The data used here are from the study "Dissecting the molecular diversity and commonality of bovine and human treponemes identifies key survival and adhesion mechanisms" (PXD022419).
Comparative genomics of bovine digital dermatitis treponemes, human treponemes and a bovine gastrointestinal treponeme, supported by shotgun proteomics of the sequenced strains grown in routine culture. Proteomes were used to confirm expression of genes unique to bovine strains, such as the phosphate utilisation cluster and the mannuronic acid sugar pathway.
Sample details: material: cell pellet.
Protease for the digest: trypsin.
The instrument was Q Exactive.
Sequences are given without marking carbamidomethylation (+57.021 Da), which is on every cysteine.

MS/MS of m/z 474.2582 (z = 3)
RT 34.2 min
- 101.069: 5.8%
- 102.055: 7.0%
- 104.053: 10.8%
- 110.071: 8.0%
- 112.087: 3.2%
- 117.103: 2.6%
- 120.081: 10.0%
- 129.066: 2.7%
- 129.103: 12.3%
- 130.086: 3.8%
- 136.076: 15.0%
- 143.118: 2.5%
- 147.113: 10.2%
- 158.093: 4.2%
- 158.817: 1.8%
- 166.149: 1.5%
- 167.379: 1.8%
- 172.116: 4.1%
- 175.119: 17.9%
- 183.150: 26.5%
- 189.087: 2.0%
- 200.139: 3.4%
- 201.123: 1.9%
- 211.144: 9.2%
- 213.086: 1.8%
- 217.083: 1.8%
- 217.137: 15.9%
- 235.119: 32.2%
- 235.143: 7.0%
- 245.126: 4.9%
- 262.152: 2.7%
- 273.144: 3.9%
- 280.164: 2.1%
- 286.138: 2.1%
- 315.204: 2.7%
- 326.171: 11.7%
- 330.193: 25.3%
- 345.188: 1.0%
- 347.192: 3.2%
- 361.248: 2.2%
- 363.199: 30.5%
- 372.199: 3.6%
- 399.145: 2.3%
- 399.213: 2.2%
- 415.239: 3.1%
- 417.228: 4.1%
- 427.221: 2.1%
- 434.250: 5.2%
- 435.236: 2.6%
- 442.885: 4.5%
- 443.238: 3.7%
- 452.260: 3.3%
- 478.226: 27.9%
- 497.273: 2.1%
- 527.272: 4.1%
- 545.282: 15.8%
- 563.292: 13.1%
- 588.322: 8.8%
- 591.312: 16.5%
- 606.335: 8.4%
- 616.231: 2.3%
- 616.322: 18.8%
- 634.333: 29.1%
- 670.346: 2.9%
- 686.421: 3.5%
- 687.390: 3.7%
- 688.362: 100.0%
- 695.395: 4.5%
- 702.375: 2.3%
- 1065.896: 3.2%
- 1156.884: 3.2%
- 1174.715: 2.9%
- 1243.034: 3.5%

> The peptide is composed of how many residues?
Residue count: 13.

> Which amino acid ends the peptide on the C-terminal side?
R (arginine).

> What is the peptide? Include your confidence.
1. HPLSQAVPIDTSR (very high, 99%)

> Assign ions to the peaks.
110.071 (Imm-H) | 112.087 (Imm-R-NH3) | 158.093 (y1-NH3+) | 175.119 (y1+) | 183.150 (internal PL-CO) | 189.087 (internal TS) | 201.123 (internal LS) | 211.144 (internal PL) | 217.083 (internal DT) | 235.119 (b2+) | 245.126 (y2-NH3+) | 262.152 (y2+) | 273.144 (b5-H2O++) | 326.171 (internal PID) | 330.193 (b3-H2O+) | 345.188 (y3-H2O+) | 363.199 (y3+) | 417.228 (b4-H2O+) | 427.221 (internal PIDT) | 435.236 (b4+) | 478.226 (y4+) | 497.273 (internal PLSQA) | 545.282 (b5-H2O+) | 563.292 (b5+) | 591.312 (y5+) | 606.335 (a6+) | 616.322 (b6-H2O+) | 634.333 (b6+) | 688.362 (y6+)